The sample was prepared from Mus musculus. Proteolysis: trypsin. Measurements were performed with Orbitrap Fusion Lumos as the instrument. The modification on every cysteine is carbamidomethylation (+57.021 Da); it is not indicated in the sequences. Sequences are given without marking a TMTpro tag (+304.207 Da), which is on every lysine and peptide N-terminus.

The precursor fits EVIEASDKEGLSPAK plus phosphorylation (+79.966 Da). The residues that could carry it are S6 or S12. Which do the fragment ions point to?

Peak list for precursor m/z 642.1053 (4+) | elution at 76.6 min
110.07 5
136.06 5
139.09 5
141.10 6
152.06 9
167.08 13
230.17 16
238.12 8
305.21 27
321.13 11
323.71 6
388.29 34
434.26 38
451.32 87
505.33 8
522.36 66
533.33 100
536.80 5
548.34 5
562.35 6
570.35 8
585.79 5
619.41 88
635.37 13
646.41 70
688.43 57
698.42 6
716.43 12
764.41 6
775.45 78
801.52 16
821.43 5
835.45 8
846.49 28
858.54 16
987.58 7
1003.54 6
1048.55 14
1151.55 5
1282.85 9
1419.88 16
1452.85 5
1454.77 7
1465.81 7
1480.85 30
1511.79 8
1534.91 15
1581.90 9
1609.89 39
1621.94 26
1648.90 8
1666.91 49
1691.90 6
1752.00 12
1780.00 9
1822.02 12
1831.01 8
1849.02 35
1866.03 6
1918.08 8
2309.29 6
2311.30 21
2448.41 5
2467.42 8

So it is S12: EVIEASDKEGLS[Phospho]PAK. The assignment to S12 agrees with b8 at 1480.85, b9 at 1609.89 and b10 at 1666.91, while the assignment to S6 does not.

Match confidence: 99%
Ion assignments: 305.21 intact tag, 434.26 b1, 451.32 y1, 505.33 a2, 522.36 y2, 533.33 b2, 548.34 int DK, 562.35 int KE, 619.41 y3, 635.37 int SDK, 646.41 b3, 688.43 y4-H3PO4, 764.41 int SDKE, 775.45 b4, 801.52 y5-H3PO4, 846.49 b5, 858.54 y6-H3PO4, 987.58 y7-H3PO4, 1048.55 b7, 1419.88 y8-H3PO4, 1452.85 a8, 1480.85 b8, 1534.91 y9-H3PO4, 1581.90 a9, 1609.89 b9, 1621.94 y10-H3PO4, 1648.90 b10-H2O, 1666.91 b10, 1752.00 a11, 1780.00 b11, 1822.02 y12-H3PO4, 1849.02 b12-H3PO4